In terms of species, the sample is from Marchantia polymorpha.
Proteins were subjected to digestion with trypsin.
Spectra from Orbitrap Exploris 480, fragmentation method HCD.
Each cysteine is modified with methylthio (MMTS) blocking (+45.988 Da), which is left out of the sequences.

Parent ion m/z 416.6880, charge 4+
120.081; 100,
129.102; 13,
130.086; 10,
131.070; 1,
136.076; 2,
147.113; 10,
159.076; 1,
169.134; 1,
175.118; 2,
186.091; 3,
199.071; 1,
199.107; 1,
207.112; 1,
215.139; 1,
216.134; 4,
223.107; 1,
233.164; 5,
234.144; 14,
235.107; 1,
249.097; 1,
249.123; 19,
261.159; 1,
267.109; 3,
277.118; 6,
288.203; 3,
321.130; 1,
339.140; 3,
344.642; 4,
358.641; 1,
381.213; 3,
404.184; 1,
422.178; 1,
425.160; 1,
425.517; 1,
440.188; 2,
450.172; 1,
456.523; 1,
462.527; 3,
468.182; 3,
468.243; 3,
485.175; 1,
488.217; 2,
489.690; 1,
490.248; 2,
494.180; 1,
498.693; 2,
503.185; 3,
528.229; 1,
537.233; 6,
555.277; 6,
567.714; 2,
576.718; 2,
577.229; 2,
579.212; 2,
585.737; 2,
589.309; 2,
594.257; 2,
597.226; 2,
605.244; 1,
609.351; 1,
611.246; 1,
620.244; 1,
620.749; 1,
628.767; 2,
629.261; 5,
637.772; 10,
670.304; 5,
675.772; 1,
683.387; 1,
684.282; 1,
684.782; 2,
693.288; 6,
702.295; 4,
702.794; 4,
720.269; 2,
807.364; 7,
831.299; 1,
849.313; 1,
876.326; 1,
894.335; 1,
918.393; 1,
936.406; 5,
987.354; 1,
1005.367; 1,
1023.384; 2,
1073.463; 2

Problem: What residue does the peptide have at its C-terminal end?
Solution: Lysine (K)

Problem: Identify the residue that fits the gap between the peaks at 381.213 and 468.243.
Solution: The step is 87.030; serine (S) has residue mass 87.032 and matches it.

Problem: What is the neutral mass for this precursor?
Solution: The neutral mass is 1662.723 Da, from (m/z − 1.00728) × 4.

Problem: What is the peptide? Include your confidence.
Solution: IFESNHEHDSSFSK
ID confidence: high

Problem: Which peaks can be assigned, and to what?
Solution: 120.081 -> imm F, 249.123 -> internal FE-CO, 234.144 -> y2, 129.102 -> y1-H2O, 637.772 -> y11++, 130.086 -> y1-NH3, 147.113 -> y1, 807.364 -> y7, 555.277 -> y5, 693.288 -> y12-H2O++, 277.118 -> internal FE, 537.233 -> y9++, 670.304 -> y6, 233.164 -> a2, 936.406 -> y8, 629.261 -> y11-NH3++, 702.794 -> y12++ iso1, 702.295 -> y12++, 216.134 -> y2-H2O, 468.182 -> internal ESNH, 339.140 -> internal SNH, 381.213 -> y3, 468.243 -> y4, 267.109 -> internal HE, 594.257 -> y10++, 628.767 -> y11-H2O++, 1073.463 -> y9, 528.229 -> y9-H2O++, 321.130 -> internal SNH-H2O, 918.393 -> y8-H2O, 261.159 -> b2, 207.112 -> internal SF-CO, 235.107 -> internal SF, 425.517 -> y11+++, 249.097 -> internal HE-H2O, 404.184 -> y7++